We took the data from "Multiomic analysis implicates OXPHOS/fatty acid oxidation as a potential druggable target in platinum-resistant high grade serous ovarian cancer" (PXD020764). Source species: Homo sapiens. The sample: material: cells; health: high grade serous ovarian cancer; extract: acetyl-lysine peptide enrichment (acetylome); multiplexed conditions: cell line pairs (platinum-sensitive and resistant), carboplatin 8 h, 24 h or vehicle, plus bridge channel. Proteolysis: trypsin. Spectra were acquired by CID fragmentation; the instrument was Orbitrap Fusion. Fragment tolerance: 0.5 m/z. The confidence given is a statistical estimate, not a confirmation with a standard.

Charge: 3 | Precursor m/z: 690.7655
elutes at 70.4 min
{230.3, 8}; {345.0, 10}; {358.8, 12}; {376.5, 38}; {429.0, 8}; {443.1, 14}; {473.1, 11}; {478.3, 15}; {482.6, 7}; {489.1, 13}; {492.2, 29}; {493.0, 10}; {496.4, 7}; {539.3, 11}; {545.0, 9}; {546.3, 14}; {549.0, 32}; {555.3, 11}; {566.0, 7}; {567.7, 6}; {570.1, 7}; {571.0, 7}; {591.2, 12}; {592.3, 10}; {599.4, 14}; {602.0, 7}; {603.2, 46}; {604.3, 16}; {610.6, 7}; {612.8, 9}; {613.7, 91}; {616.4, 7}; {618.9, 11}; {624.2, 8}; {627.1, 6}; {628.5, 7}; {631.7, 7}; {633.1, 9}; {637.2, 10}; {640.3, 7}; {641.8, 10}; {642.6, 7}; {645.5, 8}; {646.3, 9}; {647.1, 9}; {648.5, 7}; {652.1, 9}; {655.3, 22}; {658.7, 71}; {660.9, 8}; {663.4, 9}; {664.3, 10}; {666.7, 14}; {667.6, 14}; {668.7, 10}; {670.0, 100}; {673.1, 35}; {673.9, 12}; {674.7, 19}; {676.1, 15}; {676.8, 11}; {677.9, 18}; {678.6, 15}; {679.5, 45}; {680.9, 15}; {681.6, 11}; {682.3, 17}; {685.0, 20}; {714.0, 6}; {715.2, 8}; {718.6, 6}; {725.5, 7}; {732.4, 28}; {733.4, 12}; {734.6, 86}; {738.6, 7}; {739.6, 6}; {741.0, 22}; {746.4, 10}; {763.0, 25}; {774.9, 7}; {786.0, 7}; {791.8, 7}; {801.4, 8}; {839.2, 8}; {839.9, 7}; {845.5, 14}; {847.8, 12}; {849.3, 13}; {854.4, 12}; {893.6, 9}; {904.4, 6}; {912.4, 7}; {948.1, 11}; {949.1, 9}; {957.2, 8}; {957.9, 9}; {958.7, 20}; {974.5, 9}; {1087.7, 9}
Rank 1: [TMT6plex]-K[TMT6plex]EPAVLELEGK[Acetyl]K[TMT6plex] - near certain, 99%
Elemental formula: C86[13C]12H167N18[15N]3O26; Monoisotopic mass: 2069.2705 Da; Precursor mass error: +2.0 ppm; Share of listed intensity explained: 37%; Bond coverage: 8 of 11; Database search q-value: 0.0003; Residues whose order the peaks leave open: K1-E2, P3-V5
Ion assignments:
ion	m/z
b2^2	358.8
y1	376.5
y2	546.3
b6^2	549.0
y3	603.2
y3 iso1	604.3
b7^2	613.7
b8^2	670.0
y10^2	677.9
p-18^3	685.0
y4	732.4
y4 iso1	733.4
b9^2	734.6
b10^2	763.0
y5	845.5
y6	974.5
y7	1087.7